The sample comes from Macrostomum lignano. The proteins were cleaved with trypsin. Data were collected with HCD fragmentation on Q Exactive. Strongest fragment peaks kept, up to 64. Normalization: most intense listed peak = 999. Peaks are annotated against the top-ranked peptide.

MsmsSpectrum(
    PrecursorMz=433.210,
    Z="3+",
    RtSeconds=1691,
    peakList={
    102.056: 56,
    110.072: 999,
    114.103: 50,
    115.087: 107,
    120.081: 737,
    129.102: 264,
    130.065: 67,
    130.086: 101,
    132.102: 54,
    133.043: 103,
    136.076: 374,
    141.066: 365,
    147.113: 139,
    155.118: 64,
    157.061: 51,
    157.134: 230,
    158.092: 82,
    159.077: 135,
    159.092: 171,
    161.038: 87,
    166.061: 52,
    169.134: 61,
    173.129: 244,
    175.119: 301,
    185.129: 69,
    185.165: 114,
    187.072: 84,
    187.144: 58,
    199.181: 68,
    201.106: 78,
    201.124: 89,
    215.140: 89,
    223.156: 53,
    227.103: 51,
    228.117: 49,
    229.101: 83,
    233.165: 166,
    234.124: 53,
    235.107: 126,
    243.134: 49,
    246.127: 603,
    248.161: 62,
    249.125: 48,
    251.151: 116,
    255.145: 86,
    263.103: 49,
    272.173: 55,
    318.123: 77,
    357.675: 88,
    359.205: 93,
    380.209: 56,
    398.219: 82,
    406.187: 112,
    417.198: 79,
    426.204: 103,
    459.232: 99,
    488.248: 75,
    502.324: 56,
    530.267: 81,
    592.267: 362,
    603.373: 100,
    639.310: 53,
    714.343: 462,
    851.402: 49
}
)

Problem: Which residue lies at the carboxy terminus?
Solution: R = arginine.

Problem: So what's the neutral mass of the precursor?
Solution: Evaluating 3 × (m/z − 1.00728) gives 1296.608 Da.

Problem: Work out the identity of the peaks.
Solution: 102.056 imm E, 110.072 imm H, 120.081 imm F, 158.092 y1-NH3, 159.077 a2, 175.119 y1, 187.072 b2, 255.145 y2-NH3, 272.173 y2, 357.675 y6++, 359.205 y3, 398.219 internal-FLH, 417.198 y7-H2O++, 426.204 y7++, 488.248 y4, 714.343 y6, 851.402 y7

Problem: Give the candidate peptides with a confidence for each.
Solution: ADFLHPEESPR [secure]

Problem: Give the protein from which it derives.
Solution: Reticulocalbin-3 (A0A1I8GET2), residues 207 to 217; number of other genes with the same peptide: 3.

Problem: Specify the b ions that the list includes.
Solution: b2.

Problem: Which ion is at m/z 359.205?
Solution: The ion at m/z 359.205 is y3, corresponding to the last 3 residues (SPR), charge 1+.